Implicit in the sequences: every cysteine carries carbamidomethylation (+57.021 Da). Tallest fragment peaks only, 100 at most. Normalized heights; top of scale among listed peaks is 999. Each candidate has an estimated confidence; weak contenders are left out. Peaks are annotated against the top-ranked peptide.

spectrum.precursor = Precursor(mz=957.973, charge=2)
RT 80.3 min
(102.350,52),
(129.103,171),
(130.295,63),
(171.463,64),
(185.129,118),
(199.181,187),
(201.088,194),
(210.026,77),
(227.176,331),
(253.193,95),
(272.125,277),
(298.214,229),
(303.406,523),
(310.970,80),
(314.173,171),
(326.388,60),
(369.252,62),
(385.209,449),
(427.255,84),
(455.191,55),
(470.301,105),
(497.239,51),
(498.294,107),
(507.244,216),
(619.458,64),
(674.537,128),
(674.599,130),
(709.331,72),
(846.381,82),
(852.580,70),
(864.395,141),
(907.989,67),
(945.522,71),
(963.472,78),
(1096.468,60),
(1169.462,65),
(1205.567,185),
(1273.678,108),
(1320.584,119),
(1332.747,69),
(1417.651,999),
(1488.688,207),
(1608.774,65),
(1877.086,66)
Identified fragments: {"y5": 507.244, "y8": 864.395, "y9": 963.472, "y12": 1205.567, "y13": 1320.584, "y14": 1417.651, "y14^2+": 709.331, "y15": 1488.688, "b2": 227.176, "b3": 298.214, "b4": 427.255, "b5": 498.294, "y1-H2O": 129.103, "y8-H2O": 846.381, "a2": 199.181, "a5": 470.301, "int. LA": 185.129, "int. AE": 201.088, "int. AEA": 272.125, "int. LAE": 314.173, "int. LAEA": 385.209, "int. PDGGQ": 455.191}
Interpretation: ILAEAPDGGQVEEVSDTGK (0.99)
Chemical formula: C80H131N21O33; Intensity explained: 69%; Cleavages seen: 9 of 18; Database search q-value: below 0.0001; Protein match: Inorganic pyrophosphatase (Nurf-38-RB, B9EQY3); Organism: Drosophila melanogaster; Measured neutral mass: 1913.931 Da

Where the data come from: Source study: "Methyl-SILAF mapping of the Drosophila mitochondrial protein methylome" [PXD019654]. Taxon: Drosophila melanogaster. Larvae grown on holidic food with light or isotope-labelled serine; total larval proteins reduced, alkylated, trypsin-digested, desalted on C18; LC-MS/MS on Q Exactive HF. Peptides were generated by digestion with trypsin. Fragmentation was carried out by HCD.